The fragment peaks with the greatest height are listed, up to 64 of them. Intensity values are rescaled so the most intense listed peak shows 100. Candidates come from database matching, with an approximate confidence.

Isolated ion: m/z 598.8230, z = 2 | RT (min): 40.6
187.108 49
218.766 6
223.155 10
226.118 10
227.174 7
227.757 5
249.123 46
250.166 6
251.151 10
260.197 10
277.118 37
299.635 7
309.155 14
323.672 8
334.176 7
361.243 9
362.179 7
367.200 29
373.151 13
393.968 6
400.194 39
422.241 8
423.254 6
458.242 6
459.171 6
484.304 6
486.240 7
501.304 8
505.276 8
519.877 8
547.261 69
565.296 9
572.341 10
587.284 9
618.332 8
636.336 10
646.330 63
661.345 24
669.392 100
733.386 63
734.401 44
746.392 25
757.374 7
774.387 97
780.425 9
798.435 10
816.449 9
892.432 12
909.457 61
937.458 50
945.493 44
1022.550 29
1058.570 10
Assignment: RQDFVQYLK [near certain, 99%]
PTMs: none
Elemental formula: C55H85N15O15
Calculated mass: 1195.6350 Da
Precursor error: -2.9 ppm
Bond coverage: 5 of 8
Protein's organism: Leishmania mexicana
Peaks accounted for: 774.387 [b6], 547.261 [b4], 646.330 [b5], 909.457 [a7], 937.458 [b7], 400.194 [b3], 746.392 [a6], 260.197 [y2], 780.425 [y6-NH3], 323.672 [b5(2+)], 618.332 [a5], 757.374 [b6-NH3], 423.254 [y3]

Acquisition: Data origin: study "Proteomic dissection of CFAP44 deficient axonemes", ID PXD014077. The sample is from Leishmania mexicana MHOM/GT/2001/U1103. Sample details: strain: MHOM/GT/2001/U1103 Cas9 T7; material: flagellar skeletons (axonemes) of promastigotes; genotype: parental (Cas9 T7); extract: detergent- and salt-insoluble flagellar skeleton fraction. Digested with trypsin. Instrument: Q Exactive; fragmentation: HCD.